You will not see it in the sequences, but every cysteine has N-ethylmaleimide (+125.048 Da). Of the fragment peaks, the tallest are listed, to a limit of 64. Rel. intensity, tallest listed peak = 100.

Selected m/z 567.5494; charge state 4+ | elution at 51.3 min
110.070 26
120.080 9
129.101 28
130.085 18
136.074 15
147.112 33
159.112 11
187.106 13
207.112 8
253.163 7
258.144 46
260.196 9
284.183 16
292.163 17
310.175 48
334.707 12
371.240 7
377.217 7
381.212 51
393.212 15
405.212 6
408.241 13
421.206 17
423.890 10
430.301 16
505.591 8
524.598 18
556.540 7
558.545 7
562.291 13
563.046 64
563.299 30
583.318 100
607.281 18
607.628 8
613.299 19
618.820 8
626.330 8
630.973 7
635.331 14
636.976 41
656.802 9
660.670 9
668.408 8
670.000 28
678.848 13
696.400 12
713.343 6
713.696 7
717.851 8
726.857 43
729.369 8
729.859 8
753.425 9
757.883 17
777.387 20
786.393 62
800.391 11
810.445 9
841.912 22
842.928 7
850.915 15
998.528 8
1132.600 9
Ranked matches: {"IRTPDLGGTSHTTDFTHAVIK": "high"}
Modified residues: none; Precursor error: -0.9 ppm; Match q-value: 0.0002; Measured neutral mass: 2266.168 Da; Residues whose order the peaks leave open: I1-T3, P4-D5, T13-D14
Marked peaks: 147.112 is y1, 260.196 is y2, 430.301 is y4, 284.183 is y5^2+, 668.408 is y6, 334.707 is y6^2+, 408.241 is y7^2+, 1132.600 is y10, 635.331 is y11^2+, 423.890 is y11^3+, 678.848 is y12^2+, 729.369 is y13^2+, 757.883 is y14^2+, 505.591 is y14^3+, 786.393 is y15^2+, 524.598 is y15^3+, 842.928 is y16^2+, 562.291 is y16^3+, 371.240 is b3, 583.318 is b5, 292.163 is b5^2+, 696.400 is b6, 753.425 is b7, 377.217 is b7^2+, 810.445 is b8, 998.528 is b10, 618.820 is b12^2+, 726.857 is b14^2+, 800.391 is b15^2+, 850.915 is b16^2+, 613.299 is b17^3+, 636.976 is b18^3+, 670.000 is b19^3+, 129.101 is y1-18, 130.085 is y1-17, 626.330 is y11-18^2+, 777.387 is y15-18^2+, 253.163 is b2-17, 717.851 is b14-18^2+, 841.912 is b16-18^2+, 563.046 is precursor-18^4+, 110.070 is H immonium, 120.080 is F immonium, 563.299 is precursor-18^4+ isotope

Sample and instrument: Species listed for the study: Yarrowia lipolytica and Rhodotorula toruloides. Recorded for this sample: strain: IFO0880; material: cells; method: label-free data-dependent acquisition, Orbitrap Fusion Lumos. The protease used was trypsin. Fragmented using HCD.